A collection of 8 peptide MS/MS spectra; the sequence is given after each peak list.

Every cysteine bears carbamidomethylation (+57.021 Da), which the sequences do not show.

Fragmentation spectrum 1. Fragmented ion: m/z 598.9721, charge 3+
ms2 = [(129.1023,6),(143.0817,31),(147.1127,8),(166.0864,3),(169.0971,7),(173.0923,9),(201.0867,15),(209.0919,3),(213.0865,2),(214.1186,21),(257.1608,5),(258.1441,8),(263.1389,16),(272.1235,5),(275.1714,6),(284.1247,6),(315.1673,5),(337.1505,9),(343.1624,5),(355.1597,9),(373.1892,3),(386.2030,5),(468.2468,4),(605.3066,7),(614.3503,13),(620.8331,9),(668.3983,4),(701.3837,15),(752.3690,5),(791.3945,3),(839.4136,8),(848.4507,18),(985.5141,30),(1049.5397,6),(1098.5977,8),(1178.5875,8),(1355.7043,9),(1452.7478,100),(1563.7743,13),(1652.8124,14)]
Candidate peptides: {"AAAEPDAALHFSPIEQK": 0.99}
Mods: none
Elemental formula: C80H123N21O26
Residues the ladder does not order: P13-E15
Assignments: y1-H2O (129.1023); b2 (143.0817); y1 (147.1127); AE-CO internal (173.0923); AE internal (201.0867); PD internal (213.0865); b3 (214.1186); y2-H2O (257.1608); y2-NH3 (258.1441); AAE internal (272.1235); y2 (275.1714); PDA internal (284.1247); a4 (315.1673); b4 (343.1624); PDAA internal (355.1597); y3-H2O (386.2030); PIEQ internal (468.2468); PDAALH internal (605.3066); y5 (614.3503); y11 2+ (620.8331); y6 (701.3837); y14 2+ (791.3945); y7 (848.4507); y8 (985.5141); y9 (1098.5977); y12 (1355.7043); y13 (1452.7478); y14-H2O (1563.7743)

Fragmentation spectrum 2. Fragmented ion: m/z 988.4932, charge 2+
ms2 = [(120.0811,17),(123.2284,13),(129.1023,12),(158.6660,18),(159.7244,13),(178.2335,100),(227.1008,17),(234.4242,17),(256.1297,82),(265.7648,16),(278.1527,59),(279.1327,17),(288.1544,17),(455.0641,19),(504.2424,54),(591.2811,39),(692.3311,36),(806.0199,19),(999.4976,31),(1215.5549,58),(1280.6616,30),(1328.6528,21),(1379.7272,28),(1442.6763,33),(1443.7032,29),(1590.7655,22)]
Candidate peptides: {"VSSLFNLDTAHVTSPEMK": 0.90}
Mods: none
Elemental formula: C86H138N22O29S
Residues the ladder does not order: V1-F5, D8-T9, A10-V12, P15-E16, M17-K18
Assignments: immonium F (120.0811); y1-H2O (129.1023); PE internal (227.1008); b3-H2O (256.1297); y2 (278.1527); SSL internal (288.1544); y4 (504.2424); y5 (591.2811); y6 (692.3311); y9 (999.4976); y11 (1215.5549); y12 (1328.6528); y13 (1442.6763)

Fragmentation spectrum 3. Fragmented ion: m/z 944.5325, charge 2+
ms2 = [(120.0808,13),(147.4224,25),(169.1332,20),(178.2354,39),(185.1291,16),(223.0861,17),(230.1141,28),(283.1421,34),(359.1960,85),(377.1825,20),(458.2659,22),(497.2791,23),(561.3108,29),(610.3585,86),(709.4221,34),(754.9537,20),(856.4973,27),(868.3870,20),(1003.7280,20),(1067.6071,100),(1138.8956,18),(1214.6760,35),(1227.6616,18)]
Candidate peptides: {"LATQFIFPGQTLLVPDK": 0.90}
Mods: none
Elemental formula: C90H142N20O24
Residues the ladder does not order: L1-A2, T3-F5, P8-L13, P15-K17
Assignments: immonium F (120.0808); b2 (185.1291); TQ internal (230.1141); PGQ internal (283.1421); y3 (359.1960); TQF internal (377.1825); y4 (458.2659); PGQTL internal (497.2791); b5 (561.3108); PGQTLL internal (610.3585); y10 (1067.6071); y11 (1214.6760)

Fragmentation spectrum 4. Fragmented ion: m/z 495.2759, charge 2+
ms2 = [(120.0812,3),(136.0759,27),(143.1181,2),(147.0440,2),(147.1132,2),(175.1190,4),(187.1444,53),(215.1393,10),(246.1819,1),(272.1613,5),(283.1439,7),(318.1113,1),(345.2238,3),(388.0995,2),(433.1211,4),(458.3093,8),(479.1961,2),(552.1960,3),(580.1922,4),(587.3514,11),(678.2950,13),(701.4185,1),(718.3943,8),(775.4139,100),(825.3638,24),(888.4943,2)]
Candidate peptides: {"TLGMELAVR": 0.99}
Mods: none
Elemental formula: C42H76N12O13S
Residues the ladder does not order: A7-V8
Assignments: y1 (175.1190); a2 (187.1444); b2 (215.1393); b3 (272.1613); GME internal (318.1113); y3 (345.2238); y4 (458.3093); y5 (587.3514); y6 (718.3943); y7 (775.4139); y8 (888.4943)

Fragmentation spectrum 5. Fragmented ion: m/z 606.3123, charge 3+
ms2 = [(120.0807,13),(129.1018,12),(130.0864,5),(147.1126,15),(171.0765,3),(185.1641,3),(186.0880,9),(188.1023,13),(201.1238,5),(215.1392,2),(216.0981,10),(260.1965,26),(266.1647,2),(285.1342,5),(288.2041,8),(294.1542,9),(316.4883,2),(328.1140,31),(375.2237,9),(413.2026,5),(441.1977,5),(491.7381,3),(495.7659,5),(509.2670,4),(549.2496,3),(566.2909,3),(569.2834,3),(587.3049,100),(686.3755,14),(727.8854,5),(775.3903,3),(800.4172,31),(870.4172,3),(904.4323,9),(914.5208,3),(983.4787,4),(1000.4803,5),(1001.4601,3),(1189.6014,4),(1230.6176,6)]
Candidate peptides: {"NTFHKFEINVPDDLK": 0.99}
Mods: none
Elemental formula: C83H125N21O25
Residues the ladder does not order: N1-T2, H4-K5, P11-D12
Assignments: immonium F (120.0807); y1-H2O (129.1018); y1-NH3 (130.0864); y1 (147.1126); a2 (188.1023); b2 (216.0981); y2 (260.1965); FH internal (285.1342); y5 2+ (294.1542); PDD internal (328.1140); y3 (375.2237); PDDL internal (441.1977); b8 2+ (509.2670); b9 2+ (566.2909); y5 (587.3049); y6 (686.3755); y12 2+ (727.8854); b6 (775.3903); y7 (800.4172); b7 (904.4323); b8-NH3 (1000.4803); y10 (1189.6014); b10 (1230.6176)

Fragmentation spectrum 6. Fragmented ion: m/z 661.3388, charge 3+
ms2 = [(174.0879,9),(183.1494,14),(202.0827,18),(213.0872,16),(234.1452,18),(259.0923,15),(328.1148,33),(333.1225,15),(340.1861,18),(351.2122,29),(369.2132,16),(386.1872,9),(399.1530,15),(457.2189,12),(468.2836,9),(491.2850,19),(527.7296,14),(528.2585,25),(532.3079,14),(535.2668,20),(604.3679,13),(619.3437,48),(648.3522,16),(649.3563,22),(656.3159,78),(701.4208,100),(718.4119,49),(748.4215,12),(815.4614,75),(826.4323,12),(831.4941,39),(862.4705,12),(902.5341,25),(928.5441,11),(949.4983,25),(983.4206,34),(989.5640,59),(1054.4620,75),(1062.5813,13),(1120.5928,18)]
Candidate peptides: {"FTHAAQPDDALNPLSAVSK": 0.99}
Mods: none
Elemental formula: C87H136N24O29
Residues the ladder does not order: F1-H3, P7-D9, S15-V17, S18-K19
Assignments: PD internal (213.0872); y2 (234.1452); PDD internal (328.1148); y7 2+ (351.2122); PLSA internal (369.2132); b3 (386.1872); PDDA internal (399.1530); b4 (457.2189); PLSAV internal (468.2836); y5 (491.2850); b10 2+ (527.7296); b5 (528.2585); y6 (604.3679); b6 (656.3159); y7 (701.4208); y8 (815.4614); y9 (928.5441); b9 (983.4206); b10 (1054.4620)

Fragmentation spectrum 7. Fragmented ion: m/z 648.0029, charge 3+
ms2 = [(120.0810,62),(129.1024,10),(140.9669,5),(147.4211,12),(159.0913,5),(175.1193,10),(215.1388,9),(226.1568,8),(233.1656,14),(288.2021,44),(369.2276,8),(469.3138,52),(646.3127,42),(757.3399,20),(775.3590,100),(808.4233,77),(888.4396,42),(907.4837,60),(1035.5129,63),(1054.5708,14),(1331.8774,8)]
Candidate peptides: {"APKPEDLGVFLENEDIR": 0.90}
Mods: none
Elemental formula: C86H136N22O29
Residues the ladder does not order: A1-G8, N13-D15
Assignments: immonium F (120.0810); y1 (175.1193); PK internal (226.1568); y2 (288.2021); y5 (646.3127); y6-H2O (757.3399); y6 (775.3590); b8 (808.4233); y7 (888.4396); b9 (907.4837); y8 (1035.5129); b10 (1054.5708)

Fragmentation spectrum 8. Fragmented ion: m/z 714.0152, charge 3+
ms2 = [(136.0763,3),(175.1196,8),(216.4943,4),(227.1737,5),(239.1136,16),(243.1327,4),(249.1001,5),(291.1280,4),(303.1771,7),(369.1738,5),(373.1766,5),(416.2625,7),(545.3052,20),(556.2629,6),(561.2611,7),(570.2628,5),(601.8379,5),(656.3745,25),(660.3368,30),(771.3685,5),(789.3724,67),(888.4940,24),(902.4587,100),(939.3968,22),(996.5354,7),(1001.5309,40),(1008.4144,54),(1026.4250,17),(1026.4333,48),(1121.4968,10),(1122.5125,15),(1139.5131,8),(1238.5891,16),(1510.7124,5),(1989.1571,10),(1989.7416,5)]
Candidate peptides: {"THFVHDSDSLVLEDELQR": 0.99}
Mods: none
Elemental formula: C92H142N26O33
Residues the ladder does not order: T1-H2, F3-V4, H5-D6, S7-D8
Assignments: y1 (175.1196); b2 (239.1136); b4 2+ (243.1327); y2 (303.1771); b6 2+ (369.1738); y3 (416.2625); y4 (545.3052); b10-H2O 2+ (561.2611); b10 2+ (570.2628); y5 (660.3368); y6-H2O (771.3685); y6 (789.3724); y7 (902.4587); b8 (939.3968); y8 (1001.5309); b9-H2O (1008.4144); b9 (1026.4250); b10-H2O (1121.4968); b10 (1139.5131); b11 (1238.5891)

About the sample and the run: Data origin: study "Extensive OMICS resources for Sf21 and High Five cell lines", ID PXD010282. The study's record names Spodoptera frugiperda and Trichoplusia ni. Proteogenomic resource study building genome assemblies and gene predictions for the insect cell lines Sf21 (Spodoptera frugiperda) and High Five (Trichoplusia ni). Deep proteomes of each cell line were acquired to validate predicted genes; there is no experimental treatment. Protein cleavage by trypsin. The software merged each recognised isotope cluster into one peak at charge 1.